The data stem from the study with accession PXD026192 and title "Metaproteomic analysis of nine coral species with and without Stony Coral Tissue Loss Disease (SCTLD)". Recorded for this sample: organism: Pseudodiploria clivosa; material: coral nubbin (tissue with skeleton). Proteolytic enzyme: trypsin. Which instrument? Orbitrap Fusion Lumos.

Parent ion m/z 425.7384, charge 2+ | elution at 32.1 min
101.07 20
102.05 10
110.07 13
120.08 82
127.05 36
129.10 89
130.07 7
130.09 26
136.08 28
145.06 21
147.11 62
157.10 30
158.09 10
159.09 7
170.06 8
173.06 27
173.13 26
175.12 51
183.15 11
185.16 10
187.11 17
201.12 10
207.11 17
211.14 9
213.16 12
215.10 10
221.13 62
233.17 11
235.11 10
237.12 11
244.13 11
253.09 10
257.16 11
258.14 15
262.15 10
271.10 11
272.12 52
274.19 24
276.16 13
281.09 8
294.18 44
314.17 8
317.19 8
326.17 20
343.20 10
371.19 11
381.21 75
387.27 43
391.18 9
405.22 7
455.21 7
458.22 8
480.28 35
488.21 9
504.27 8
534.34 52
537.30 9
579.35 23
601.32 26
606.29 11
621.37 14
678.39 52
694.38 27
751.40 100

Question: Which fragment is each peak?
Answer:
| m/z | ion |
|---|---|
| 120.08 | F immonium |
| 129.10 | a(2) |
| 130.09 | y(1)-NH3 |
| 145.06 | internal GD-CO |
| 147.11 | y(1) |
| 157.10 | b(2) |
| 173.06 | internal GD |
| 187.11 | internal VS |
| 207.11 | internal SF-CO |
| 215.10 | internal DV |
| 235.11 | internal SF |
| 244.13 | a(3) |
| 272.12 | b(3) |
| 294.18 | y(2) |
| 314.17 | internal DVV |
| 343.20 | a(4) |
| 371.19 | b(4) |
| 381.21 | y(3) |
| 480.28 | y(4) |
| 579.35 | y(5) |
| 694.38 | y(6) |
| 751.40 | y(7) |

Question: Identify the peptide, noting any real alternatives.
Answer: VGDVVSFK (confident, 99%)

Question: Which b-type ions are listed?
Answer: b2, b3 and b4.

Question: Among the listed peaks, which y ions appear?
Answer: y1, y2, y3, y4, y5, y6 and y7.

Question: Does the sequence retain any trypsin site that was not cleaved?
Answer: Zero.